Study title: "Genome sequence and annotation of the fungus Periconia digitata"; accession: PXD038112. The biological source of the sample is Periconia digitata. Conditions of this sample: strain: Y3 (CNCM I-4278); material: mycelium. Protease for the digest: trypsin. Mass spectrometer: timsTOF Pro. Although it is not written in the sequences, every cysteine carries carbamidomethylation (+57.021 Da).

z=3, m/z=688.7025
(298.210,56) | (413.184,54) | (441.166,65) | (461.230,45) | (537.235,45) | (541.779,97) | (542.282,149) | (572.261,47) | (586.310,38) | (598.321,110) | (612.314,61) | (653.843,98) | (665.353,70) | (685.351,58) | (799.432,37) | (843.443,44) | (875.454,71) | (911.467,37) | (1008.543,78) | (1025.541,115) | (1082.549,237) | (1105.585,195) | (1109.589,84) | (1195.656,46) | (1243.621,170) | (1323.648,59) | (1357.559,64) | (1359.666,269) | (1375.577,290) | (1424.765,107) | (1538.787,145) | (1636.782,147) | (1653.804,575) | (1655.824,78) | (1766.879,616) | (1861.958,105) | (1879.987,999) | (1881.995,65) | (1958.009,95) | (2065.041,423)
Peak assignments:
y10: 1025.541
y11 +G: 1082.549
y11 2+: 541.779
y12 +L: 1195.656
y12 2+: 598.321
y14 +TQ: 1424.765
y15 +N: 1538.787
y16 +D: 1653.804
y17 +L: 1766.879
y18 +L: 1879.987
b3 +ALL: 298.210
y9-NH3: 911.467
y13-NH3 2+: 653.843
y16-NH3: 1636.782
y17-NH3 2+: 875.454
y18-H2O: 1861.958
Best candidate: ALLLDNTQLGPNSVHVSSAK, fairly confident
Modifications: none; Formula: C89H150N26O30; Calculated mass: 2063.1011 Da; Precursor error: -7.5 ppm; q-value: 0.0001; Order taken from the database: A1-L2, T7-Q8, P11-K20